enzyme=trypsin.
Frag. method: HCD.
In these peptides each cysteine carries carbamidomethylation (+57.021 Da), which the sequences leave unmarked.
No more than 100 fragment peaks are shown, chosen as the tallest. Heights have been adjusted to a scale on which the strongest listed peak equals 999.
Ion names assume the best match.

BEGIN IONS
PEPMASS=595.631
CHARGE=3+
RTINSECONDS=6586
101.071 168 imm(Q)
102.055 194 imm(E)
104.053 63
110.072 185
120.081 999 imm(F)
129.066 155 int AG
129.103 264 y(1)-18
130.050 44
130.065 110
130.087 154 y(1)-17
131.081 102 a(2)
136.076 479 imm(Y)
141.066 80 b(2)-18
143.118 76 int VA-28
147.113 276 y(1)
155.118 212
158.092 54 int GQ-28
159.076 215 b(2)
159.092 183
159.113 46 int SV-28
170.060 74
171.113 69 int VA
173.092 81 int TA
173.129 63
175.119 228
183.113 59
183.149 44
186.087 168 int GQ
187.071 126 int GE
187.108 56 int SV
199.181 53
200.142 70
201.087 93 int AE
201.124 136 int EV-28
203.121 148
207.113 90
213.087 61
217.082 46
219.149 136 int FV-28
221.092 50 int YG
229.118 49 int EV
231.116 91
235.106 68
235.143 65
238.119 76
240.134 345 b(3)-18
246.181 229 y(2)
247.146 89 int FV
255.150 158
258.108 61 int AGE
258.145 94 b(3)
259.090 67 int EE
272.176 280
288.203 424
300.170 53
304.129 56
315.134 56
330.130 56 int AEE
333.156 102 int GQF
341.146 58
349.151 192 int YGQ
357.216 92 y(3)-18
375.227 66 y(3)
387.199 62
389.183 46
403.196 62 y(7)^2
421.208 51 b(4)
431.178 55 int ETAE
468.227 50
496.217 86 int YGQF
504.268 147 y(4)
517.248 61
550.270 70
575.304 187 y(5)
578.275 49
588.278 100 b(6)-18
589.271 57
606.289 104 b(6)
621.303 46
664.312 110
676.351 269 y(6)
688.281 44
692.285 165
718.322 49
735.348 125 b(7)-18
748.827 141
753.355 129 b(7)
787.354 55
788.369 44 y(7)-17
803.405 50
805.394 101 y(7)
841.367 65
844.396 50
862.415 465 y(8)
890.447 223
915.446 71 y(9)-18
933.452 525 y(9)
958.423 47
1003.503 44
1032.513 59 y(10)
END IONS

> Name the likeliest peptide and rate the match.
  ASVYGQFVAGETAEEVK | high

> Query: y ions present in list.
y1, y2, y3, y4, y5, y6, y7, y8, y9 and y10.

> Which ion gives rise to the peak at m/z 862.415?
The peak at m/z 862.415 is assigned to y(8), which represents the last 8 residues (GETAEEVK), charge 1+.

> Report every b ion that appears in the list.
b2, b3, b4, b6 and b7.

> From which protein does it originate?
Hydroxyproline dehydrogenase (PRODH2, Q9UF12), residues 78 to 94.